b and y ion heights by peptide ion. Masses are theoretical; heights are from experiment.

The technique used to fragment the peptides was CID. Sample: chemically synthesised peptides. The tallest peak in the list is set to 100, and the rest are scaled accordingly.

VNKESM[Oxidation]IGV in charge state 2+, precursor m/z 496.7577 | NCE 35
175.1077 | 29 <y2+>; 214.1186 | 24 <b2+>; 288.1918 | 27 <y3+>; 342.2136 | 18 <b3+>; 353.1654 | 2 <b6++>; 409.7075 | 11 <b7++>;
435.2272 | 18 <y4+>; 438.2182 | 100 <b8++>; 447.2235 | 24 <y8++>; 471.2562 | 20 <b4+>; 522.2592 | 13 <y5+>; 558.2882 | 13 <b5+>;
651.3018 | 24 <y6+>; 705.3236 | 47 <b6+>; 779.3968 | 67 <y7+>; 818.4077 | 67 <b7+>; 875.4291 | 16 <b8+>; 893.4397 | 20 <y8+>

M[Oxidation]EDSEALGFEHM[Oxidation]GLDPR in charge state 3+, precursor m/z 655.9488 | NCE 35
272.1717 | 51 <y2+>; 277.0853 | 2 <b2+>; 392.1122 | 2 <b3+>; 479.1442 | 1 <b4+>; 559.2584 | 3 <y9++>; 587.7691 | 7 <y10++>;
608.1868 | 9 <b5+>; 631.7534 | 1 <b11++>; 644.3112 | 4 <y11++>; 679.2239 | 4 <b6+>; 744.3510 | 2 <y13++>; 787.8670 | 4 <y14++>;
790.3238 | 2 <b14++>; 792.3080 | 7 <b7+>; 841.3985 | 1 <y7+>; 845.3805 | 11 <y15++>; 847.8373 | 100 <b15++>; 849.3295 | 23 <b8+>;
909.9018 | 1 <y16++>; 996.3979 | 2 <b9+>; 1117.5095 | 2 <y9+>; 1125.4404 | 1 <b10+>

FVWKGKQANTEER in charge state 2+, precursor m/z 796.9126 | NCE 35
247.1441 | 2 <b2+>; 304.1616 | 9 <y2+>; 360.1696 | 1 <y6++>; 424.1989 | 1 <y7++>; 433.2041 | 7 <y3+>; 488.2463 | 2 <y8++>;
516.7571 | 3 <y9++>; 534.2518 | 3 <y4+>; 561.3184 | 4 <b4+>; 580.8046 | 18 <y10++>; 618.3398 | 4 <b5+>; 648.2947 | 8 <y5+>;
673.8442 | 76 <y11++>; 719.3318 | 20 <y6+>; 723.3784 | 6 <y12++>; 746.4348 | 9 <b6+>; 847.3904 | 29 <y7+>; 874.4934 | 4 <b7+>;
945.5305 | 4 <b8+>; 975.4854 | 17 <y8+>; 1032.5068 | 100 <y9+>; 1059.5735 | 2 <b9+>; 1160.6018 | 14 <y10+>; 1289.6637 | 9 <b11+>;
1346.6812 | 4 <y11+>; 1418.7063 | 6 <b12+>

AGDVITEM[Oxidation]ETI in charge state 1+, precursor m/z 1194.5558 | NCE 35
456.2453 | 7 <b5+>; 509.2276 | 11 <y4+>; 557.2930 | 7 <b6+>; 638.2701 | 11 <y5+>; 686.3356 | 32 <b7+>; 739.3179 | 44 <y6+>;
833.3710 | 31 <b8+>; 852.4019 | 20 <y7+>; 951.4703 | 5 <y8+>; 962.4135 | 70 <b9+>; 1063.4612 | 100 <b10+>; 1066.4973 | 2 <y9+>

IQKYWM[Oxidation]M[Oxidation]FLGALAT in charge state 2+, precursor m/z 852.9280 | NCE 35
304.1867 | 1 <y3+>; 370.2449 | 2 <b3+>; 432.2453 | 2 <y5+>; 533.3082 | 2 <b4+>; 545.3293 | 2 <y6+>; 580.7670 | 4 <b8++>;
637.3090 | 10 <b9++>; 665.8198 | 5 <b10++>; 692.3978 | 6 <y7+>; 701.3383 | 51 <b11++>; 719.3875 | 6 <b5+>; 757.8804 | 76 <b12++>;
793.3989 | 100 <b13++>; 796.3860 | 2 <y13++>; 839.4332 | 2 <y8+>; 866.4229 | 2 <b6+>; 986.4686 | 2 <y9+>; 1013.4583 | 2 <b7+>;
1160.5267 | 7 <b8+>; 1273.6108 | 16 <b9+>; 1330.6323 | 4 <b10+>; 1335.6112 | 2 <y11+>; 1401.6694 | 14 <b11+>; 1463.7062 | 2 <y12+>;
1514.7534 | 2 <b12+>

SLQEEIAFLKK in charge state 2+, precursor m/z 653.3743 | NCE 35
201.1234 | 5 <b2+>; 275.2078 | 12 <y2+>; 329.1819 | 7 <b3+>; 388.2918 | 14 <y3+>; 458.2245 | 7 <b4+>; 553.3162 | 70 <y9++>;
587.2672 | 12 <b5+>; 606.3973 | 58 <y5+>; 609.8583 | 19 <y10++>; 700.3512 | 12 <b6+>; 719.4814 | 53 <y6+>; 771.3883 | 12 <b7+>;
848.5240 | 60 <y7+>; 918.4567 | 16 <b8+>; 977.5666 | 100 <y8+>; 1031.5408 | 16 <b9+>; 1105.6252 | 47 <y9+>

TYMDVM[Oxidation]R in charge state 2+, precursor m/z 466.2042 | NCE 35
175.1190 | 1 <y1+>; 265.1183 | 33 <b2+>; 322.1544 | 2 <y2+>; 334.1487 | 2 <y5++>; 396.1588 | 3 <b3+>; 415.6804 | 4 <y6++>;
421.2228 | 3 <y3+>; 511.1857 | 2 <b4+>; 536.2497 | 15 <y4+>; 610.2542 | 1 <b5+>; 667.2902 | 100 <y5+>; 757.2896 | 1 <b6+>;
830.3535 | 1 <y6+>

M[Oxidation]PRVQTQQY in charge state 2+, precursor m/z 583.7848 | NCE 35
182.0812 | 2 <y1+>; 310.1397 | 13 <y2+>; 365.1892 | 1 <b6++>; 401.1966 | 2 <b3+>; 429.2185 | 15 <b7++>; 438.1983 | 12 <y3+>;
461.7407 | 4 <y7++>; 493.2478 | 100 <b8++>; 500.2650 | 7 <b4+>; 539.2460 | 10 <y4+>; 628.3235 | 28 <b5+>; 667.3046 | 3 <y5+>;
729.3712 | 18 <b6+>; 766.3730 | 2 <y6+>; 857.4298 | 38 <b7+>; 985.4884 | 5 <b8+>

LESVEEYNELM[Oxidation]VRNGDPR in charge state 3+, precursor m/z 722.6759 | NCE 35
243.1339 | 4 <b2+>; 272.1717 | 38 <y2+>; 444.2201 | 2 <y4+>; 537.2797 | 2 <y9++>; 558.2631 | 2 <y5+>; 601.8010 | 2 <y10++>;
658.8224 | 4 <y11++>; 687.3196 | 4 <b6+>; 714.3641 | 7 <y6+>; 740.3541 | 6 <y12++>; 804.8823 | 13 <b13++>; 850.3829 | 1 <b7+>;
861.9038 | 1 <b14++>; 869.3967 | 19 <y14++>; 918.9309 | 5 <y15++>; 947.9280 | 100 <b16++>; 962.4469 | 40 <y16++>; 964.4258 | 1 <b8+>;
1093.4684 | 2 <b9+>; 1206.5525 | 1 <b10+>; 1353.5879 | 2 <b11+>; 1452.6562 | 3 <b12+>

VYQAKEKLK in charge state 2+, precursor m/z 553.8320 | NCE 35
260.1969 | 14 <y2+>; 263.1390 | 26 <b2+>; 388.2918 | 24 <y3+>; 391.1976 | 33 <b3+>; 422.7662 | 31 <y7++>; 462.2347 | 19 <b4+>;
480.7793 | 12 <b8++>; 504.2979 | 100 <y8++>; 517.3344 | 33 <y4+>; 590.3297 | 7 <b5+>; 645.4294 | 38 <y5+>; 716.4665 | 81 <y6+>;
719.3723 | 26 <b6+>; 844.5251 | 60 <y7+>; 847.4672 | 21 <b7+>; 960.5513 | 55 <b8+>; 1007.5884 | 5 <y8+>

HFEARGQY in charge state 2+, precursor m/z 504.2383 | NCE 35
182.0812 | 3 <y1+>; 285.1346 | 57 <b2+>; 321.1613 | 2 <b5++>; 349.6721 | 2 <b6++>; 414.1772 | 23 <b3+>; 435.7089 | 3 <y7++>;
485.2143 | 2 <b4+>; 523.2623 | 2 <y4+>; 594.2994 | 27 <y5+>; 641.3154 | 3 <b5+>; 698.3369 | 2 <b6+>; 723.3420 | 100 <y6+>;
826.3954 | 3 <b7+>; 870.4105 | 66 <y7+>

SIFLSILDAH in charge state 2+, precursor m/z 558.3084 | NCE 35
201.1234 | 18 <b2+>; 227.1139 | 6 <y2+>; 328.1741 | 3 <y6++>; 342.1408 | 35 <y3+>; 348.1918 | 20 <b3+>; 384.7162 | 2 <y7++>;
455.2249 | 42 <y4+>; 458.2504 | 42 <y8++>; 461.2758 | 28 <b4+>; 514.7924 | 8 <y9++>; 548.3079 | 9 <b5+>; 568.3090 | 19 <y5+>;
655.3409 | 54 <y6+>; 661.3920 | 16 <b6+>; 768.4250 | 25 <y7+>; 774.4760 | 22 <b7+>; 889.5029 | 4 <b8+>; 915.4935 | 100 <y8+>;
960.5400 | 1 <b9+>

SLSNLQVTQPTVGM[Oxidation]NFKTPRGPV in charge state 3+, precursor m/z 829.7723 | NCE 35
508.2878 | 1 <y9++>; 515.2824 | 8 <b5+>; 525.3143 | 5 <y5+>; 610.3162 | 11 <y11++>; 626.3621 | 8 <y6+>; 643.3409 | 5 <b6+>;
659.8505 | 2 <y12++>; 710.3743 | 2 <y13++>; 742.4094 | 10 <b7+>; 754.4570 | 1 <y7+>; 758.9007 | 90 <y14++>; 843.4570 | 2 <b8+>;
873.4538 | 100 <y16++>; 922.9880 | 71 <y17++>; 931.4775 | 1 <b17++>; 971.5156 | 8 <b9+>; 987.0173 | 78 <y18++>; 1030.5277 | 1 <b19++>;
1043.5593 | 15 <y19++>; 1100.5808 | 8 <y20++>; 1137.0890 | 2 <b21++>; 1144.0968 | 19 <y21++>

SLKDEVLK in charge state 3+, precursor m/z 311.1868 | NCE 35
130.6021 | 3 <y2++>; 147.1128 | 5 <y1+>; 180.1363 | 3 <y3++>; 201.1234 | 12 <b2+>; 222.6263 | 3 <b4++>; 260.1969 | 31 <y2+>;
287.1476 | 6 <b5++>; 336.6818 | 3 <b6++>; 359.2653 | 9 <y3+>; 366.2185 | 100 <y6++>; 422.7606 | 29 <y7++>; 444.2453 | 2 <b4+>;
573.2878 | 8 <b5+>; 603.3348 | 1 <y5+>